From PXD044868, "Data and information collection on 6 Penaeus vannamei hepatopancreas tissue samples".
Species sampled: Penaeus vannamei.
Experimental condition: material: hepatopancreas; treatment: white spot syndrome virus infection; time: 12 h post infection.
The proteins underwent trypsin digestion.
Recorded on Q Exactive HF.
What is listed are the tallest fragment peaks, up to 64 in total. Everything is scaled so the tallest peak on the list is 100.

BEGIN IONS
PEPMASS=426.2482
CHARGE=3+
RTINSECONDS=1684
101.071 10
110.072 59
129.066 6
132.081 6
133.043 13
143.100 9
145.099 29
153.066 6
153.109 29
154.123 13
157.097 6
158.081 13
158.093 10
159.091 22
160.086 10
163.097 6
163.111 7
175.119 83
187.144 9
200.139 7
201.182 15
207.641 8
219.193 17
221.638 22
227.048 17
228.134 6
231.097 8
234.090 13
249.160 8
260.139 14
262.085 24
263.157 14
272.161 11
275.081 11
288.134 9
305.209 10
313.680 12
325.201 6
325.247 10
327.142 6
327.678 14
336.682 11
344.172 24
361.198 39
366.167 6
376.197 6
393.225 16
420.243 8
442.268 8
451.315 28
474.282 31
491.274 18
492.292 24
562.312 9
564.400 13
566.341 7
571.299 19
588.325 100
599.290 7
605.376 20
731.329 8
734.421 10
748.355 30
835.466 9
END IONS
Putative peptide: [iTRAQ8plex]-HTEIVFAR (confidence 99%)
Chemical formula: C51[13C]7H93N16[15N]O15
Calculated monoisotopic mass: 1275.7242 Da
Error: -1.1 ppm
Intensity explained: 35%
Bond coverage: 6 of 7
Peptide ends: one end was not made by the enzyme
Labelled peaks:
110.07 imm H
158.09 y1-NH3
175.12 y1
221.64 b1^2
263.16 b2-H2O^2
272.16 b2^2
305.21 intact tag
327.68 b3-H2O^2
336.68 b3^2
376.20 y3-NH3
393.23 y3
420.24 precursor-H2O^3
442.27 b1
474.28 y4-H2O
492.29 y4
605.38 y5
734.42 y6
835.47 y7